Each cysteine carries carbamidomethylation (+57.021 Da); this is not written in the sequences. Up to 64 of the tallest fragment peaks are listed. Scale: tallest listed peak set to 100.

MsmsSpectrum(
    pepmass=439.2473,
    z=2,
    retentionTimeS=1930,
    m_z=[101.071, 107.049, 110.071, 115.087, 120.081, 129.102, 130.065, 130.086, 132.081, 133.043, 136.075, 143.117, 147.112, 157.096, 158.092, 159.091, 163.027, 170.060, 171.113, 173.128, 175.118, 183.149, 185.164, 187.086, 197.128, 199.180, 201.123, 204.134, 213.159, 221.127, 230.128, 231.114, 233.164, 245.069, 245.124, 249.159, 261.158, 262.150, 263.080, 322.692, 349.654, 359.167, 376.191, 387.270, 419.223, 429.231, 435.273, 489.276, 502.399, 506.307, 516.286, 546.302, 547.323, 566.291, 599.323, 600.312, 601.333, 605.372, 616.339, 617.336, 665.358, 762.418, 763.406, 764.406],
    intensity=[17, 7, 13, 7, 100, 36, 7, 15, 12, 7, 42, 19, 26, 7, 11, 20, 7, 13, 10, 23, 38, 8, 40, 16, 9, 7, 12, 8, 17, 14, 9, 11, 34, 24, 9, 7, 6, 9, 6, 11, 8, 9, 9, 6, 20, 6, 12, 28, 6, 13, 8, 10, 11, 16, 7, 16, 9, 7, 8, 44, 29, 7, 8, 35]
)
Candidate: IFQINSR (almost certain)
Modifications: none
Formula: C39H64N12O11
Cleavages seen: 6 of 6
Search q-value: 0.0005
Neutral mass: 876.480 Da
Termini: one end was not made by the enzyme
Fragment annotation:
ion	m/z
Imm-Q	101.071
Imm-F	120.081
y1-NH3	158.092
y1	175.118
a2	233.164
y2-NH3	245.124
b2	261.158
y2	262.150
y3-NH3	359.167
y3	376.191
y4	489.276
b5-NH3	599.323
y5-NH3	600.312
b5	616.339
y5	617.336
y6	764.406

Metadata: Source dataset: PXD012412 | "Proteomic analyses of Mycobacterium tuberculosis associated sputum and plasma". The study covers Mycobacterium tuberculosis and Homo sapiens. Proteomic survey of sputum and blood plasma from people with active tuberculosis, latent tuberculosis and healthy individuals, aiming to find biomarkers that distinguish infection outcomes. Sample details: extract: FASP tryptic digest. The digest was prepared with trypsin. Fragmentation was carried out by HCD, with Q Exactive as the instrument.